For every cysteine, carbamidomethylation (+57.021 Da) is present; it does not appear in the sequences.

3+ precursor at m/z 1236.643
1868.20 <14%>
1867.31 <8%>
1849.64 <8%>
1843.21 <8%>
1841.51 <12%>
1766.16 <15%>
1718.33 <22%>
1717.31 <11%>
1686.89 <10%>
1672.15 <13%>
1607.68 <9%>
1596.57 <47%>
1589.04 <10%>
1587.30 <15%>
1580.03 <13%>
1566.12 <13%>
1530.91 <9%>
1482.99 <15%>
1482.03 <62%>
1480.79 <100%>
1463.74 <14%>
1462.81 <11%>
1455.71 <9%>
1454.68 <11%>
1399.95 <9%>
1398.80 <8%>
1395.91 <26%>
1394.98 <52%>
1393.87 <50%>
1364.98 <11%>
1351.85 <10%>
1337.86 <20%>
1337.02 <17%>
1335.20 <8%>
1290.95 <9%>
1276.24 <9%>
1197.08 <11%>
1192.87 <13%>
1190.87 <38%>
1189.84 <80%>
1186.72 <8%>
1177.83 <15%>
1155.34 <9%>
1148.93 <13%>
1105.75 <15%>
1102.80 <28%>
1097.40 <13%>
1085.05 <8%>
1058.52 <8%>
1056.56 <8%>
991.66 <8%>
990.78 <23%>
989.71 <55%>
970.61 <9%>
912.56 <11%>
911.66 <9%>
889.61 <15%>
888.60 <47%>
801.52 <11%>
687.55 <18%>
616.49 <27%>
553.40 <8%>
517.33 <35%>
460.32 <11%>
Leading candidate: LQESGPSLVKPSQTLSLTCTVSGFSLTSNAVGWVR picked at isotope +1, 0.90
Calculated mass: 3705.9036 Da
Matched intensity: 57%
Cleavages seen: 18 of 34
Residues whose order the peaks leave open: L1-V9, K10-Q13, T14-L15, S16-L17, C19-T20, W33-R35
Fragment assignments:
y(14): 1480.79
y(11): 1189.84
y(9): 989.71
y(13) iso1: 1394.98
y(13): 1393.87
y(8): 888.60
y(11) iso1: 1190.87
y(4): 517.33
y(10): 1102.80
y(5): 616.49
y(9) iso1: 990.78
y(6): 687.55
y(12): 1337.02
b(17): 1766.16
y(8) iso1: 889.61
y(15): 1580.03
b(15): 1566.12
b(22)-H2O^2: 1148.93
y(14)-H2O: 1462.81
y(3): 460.32
y(7): 801.52
b(13): 1351.85
b(9): 911.66
b(18): 1867.31
y(26)^2: 1398.80

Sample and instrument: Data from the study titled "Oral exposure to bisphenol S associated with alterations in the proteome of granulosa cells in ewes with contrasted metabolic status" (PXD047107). Species: Ovis aries. Experimental condition: strain: Ile-de-France; material: granulosa cells from preovulatory follicles; fraction: gel band 3. Digest: trypsin. Instrument of acquisition: LTQ Orbitrap Velos. Fragment tolerance: 0.5 m/z.